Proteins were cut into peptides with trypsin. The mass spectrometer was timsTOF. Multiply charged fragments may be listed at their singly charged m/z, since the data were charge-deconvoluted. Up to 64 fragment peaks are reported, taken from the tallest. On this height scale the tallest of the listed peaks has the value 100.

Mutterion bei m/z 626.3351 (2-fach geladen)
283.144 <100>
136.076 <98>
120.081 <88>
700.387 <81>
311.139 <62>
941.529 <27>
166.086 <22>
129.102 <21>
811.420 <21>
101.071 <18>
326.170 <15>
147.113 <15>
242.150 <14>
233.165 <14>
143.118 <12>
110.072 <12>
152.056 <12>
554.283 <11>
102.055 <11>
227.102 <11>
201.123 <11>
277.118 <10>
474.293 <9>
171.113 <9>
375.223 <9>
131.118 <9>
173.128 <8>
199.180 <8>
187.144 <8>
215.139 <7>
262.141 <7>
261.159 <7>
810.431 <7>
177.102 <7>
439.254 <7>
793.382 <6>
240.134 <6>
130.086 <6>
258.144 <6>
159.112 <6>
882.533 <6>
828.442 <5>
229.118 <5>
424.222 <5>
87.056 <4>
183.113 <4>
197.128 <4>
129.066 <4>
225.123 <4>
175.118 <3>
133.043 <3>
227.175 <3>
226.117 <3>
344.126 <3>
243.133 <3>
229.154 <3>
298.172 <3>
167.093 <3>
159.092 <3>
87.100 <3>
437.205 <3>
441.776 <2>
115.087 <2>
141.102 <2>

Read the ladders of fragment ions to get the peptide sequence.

Neutral precursor mass: 1250.656 Da, from m/z 626.3351 at charge 2+.

y series | from C-terminus | start H2O + H+ (19.018):
y1 147.113: +128.095 = K
y2 262.141: +115.028 = D
y3 375.223: +113.082 = L/I
y4 474.293: +99.070 = V
y6 700.387: +226.094 = a gap that could be E + P
y7 828.442: +128.055 = Q
y8 941.529: +113.087 = L/I
What is left from the last y ion to MH+: 310.13 = a gap that could be F + Y

We read the b series from the N-terminus, starting from a proton (1.007):
b2 311.139: +310.132 = a gap that could be F + Y
b3 424.222: +113.083 = L/I

Together the steps give <310.132>LQ<226.094>VLDK, with each open stretch written as its mass. Read L as L or I.

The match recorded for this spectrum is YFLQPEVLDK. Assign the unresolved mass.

310.132: YF, 310.132 by calculation
226.094: PE, 226.095 by calculation
Whole peptide: calculated 1250.655 Da, measured 1250.656.

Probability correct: 99%
Matched peaks: 283.14 = a2, 136.08 = immonium Y, 120.08 = immonium F, 700.39 = y6, 311.14 = b2, 941.53 = y8, 129.10 = y1-H2O, 811.42 = y7-NH3, 101.07 = immonium Q, 326.17 = int. PEV, 147.11 = y1, 242.15 = int. LQ, 233.17 = int. FL-CO, 554.28 = int. PEVLD, 102.06 = immonium E, 227.10 = int. PE, 201.12 = int. EV-CO, 474.29 = y4, 375.22 = y3, 262.14 = y2, 261.16 = int. FL, 810.43 = y7-H2O, 439.25 = int. PEVL, 130.09 = y1-NH3, 828.44 = y7, 229.12 = int. EV, 424.22 = b3, 226.12 = int. QP